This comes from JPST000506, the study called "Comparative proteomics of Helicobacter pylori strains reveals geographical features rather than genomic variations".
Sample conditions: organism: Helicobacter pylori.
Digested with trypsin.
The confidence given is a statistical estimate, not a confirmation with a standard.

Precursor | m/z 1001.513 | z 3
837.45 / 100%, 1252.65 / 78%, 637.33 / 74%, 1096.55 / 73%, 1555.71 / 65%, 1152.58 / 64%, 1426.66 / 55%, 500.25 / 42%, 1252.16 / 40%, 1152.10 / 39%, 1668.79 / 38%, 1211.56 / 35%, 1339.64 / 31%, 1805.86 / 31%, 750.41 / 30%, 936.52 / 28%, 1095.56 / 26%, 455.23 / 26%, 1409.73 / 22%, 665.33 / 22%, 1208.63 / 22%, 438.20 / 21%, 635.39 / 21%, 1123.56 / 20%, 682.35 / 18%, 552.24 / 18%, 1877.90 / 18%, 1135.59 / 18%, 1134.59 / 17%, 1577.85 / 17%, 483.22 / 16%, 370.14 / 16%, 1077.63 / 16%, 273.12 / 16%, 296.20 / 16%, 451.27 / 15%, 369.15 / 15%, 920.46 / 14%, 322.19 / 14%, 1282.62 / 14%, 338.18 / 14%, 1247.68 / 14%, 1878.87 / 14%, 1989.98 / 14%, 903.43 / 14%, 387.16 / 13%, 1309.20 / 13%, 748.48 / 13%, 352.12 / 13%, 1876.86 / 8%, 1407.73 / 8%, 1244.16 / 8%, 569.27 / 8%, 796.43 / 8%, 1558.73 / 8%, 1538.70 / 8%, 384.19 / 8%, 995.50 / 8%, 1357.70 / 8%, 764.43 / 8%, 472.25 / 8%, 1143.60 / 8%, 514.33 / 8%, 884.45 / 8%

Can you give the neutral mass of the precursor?
A neutral mass of 3001.517 Da follows from (m/z − 1.00728) × 3.

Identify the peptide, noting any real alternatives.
{"ANSNLSILSLLAHLESGADC(cam)VSIGEIYR": "very strong, 99%"}

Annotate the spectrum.
b3 = 273.12, internal LAH = 322.19, y2 = 338.18, b4-H2O = 369.15, b4-NH3 = 370.14, b4 = 387.16, y3 = 451.27, a5 = 472.25, b5-NH3 = 483.22, b5 = 500.25, b6-H2O = 569.27, y5 = 637.33, b7-H2O = 682.35, y6 = 750.41, b8-NH3 = 796.43, y7 = 837.45, y16^2+ = 903.43, y8 = 936.52, y18^2+ = 995.50, y20^2+ = 1095.56, y9 = 1096.55, y21^2+ = 1152.10, y22^2+ = 1208.63, y10 = 1211.56, y23^2+ = 1252.16, y11 = 1282.62, y12 = 1339.64, y13 = 1426.66, y14-NH3 = 1538.70, y14 = 1555.71, y15 = 1668.79, y16 = 1805.86, y17 = 1876.86, y18 = 1989.98

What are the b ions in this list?
b3, b4 and b5.

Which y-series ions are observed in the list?
y2, y3, y5, y6, y7, y8, y9, y10, y11, y12, y13, y14, y15, y16, y17, y18, y20, y21, y22 and y23.